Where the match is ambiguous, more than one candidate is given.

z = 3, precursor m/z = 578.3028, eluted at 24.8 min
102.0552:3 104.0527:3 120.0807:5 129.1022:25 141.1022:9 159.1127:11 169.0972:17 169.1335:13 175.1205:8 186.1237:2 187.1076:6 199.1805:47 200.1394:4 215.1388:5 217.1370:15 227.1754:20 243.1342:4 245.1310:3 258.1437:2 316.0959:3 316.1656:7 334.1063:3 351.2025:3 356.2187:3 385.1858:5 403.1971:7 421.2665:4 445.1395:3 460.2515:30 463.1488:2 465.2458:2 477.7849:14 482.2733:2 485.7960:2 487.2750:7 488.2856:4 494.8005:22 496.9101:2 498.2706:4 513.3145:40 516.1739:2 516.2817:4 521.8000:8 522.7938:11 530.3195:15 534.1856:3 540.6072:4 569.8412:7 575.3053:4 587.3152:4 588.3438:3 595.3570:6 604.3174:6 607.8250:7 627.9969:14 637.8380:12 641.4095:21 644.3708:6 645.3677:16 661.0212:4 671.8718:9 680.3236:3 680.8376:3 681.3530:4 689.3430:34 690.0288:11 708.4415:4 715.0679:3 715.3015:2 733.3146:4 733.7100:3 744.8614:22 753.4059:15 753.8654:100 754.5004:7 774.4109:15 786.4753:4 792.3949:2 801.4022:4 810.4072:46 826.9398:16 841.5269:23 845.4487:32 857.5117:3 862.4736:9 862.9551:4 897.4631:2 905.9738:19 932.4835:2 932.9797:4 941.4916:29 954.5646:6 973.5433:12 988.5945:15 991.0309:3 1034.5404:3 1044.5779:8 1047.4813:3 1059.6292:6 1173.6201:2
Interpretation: ILECTEAKAEGKPTSR
Certainty: 99%
Elemental formula: C72H125N21O26S; Mass error: +2.3 ppm; Intensity explained: 45%; Bond coverage: 13 of 15; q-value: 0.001; Protein match: Large ribosomal subunit protein bL33 (rpmG, B2ULP6); Position in protein: 7-22; Taxon: Akkermansia muciniphila; Observed mass: 1731.887 Da; Residues whose order the peaks leave open: P13-S15
Labelled peaks: imm. E 102.0552; y1 175.1205; GK internal 186.1237; a2 199.1805; AK internal 200.1394; LE-CO internal 215.1388; b2 227.1754; LE internal 243.1342; ECT-H2O internal 316.0959; ECT internal 334.1063; b3 356.2187; y4 460.2515; ECTE internal 463.1488; y9^2 487.2750; y10^2 522.7938; y15^3 540.6072; y11^2 587.3152; y5 588.3438; y12^2 637.8380; y6 645.3677; y13^2 689.3430; y14-H2O^2 744.8614; y14^2 753.8654; y7 774.4109; y15-H2O^2 801.4022; y15^2 810.4072; y8 845.4487; y9 973.5433; y10 1044.5779; y11 1173.6201

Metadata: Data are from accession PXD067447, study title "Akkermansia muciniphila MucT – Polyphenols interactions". Sample source (organism): Akkermansia muciniphila ATCC BAA-835. Conditions of this sample: strain: MucT (ATCC BAA-835); material: cells; medium: basal medium; treatment: vehicle control; time: 21 h. The protease used was trypsin. Setup: Orbitrap Exploris 480, HCD.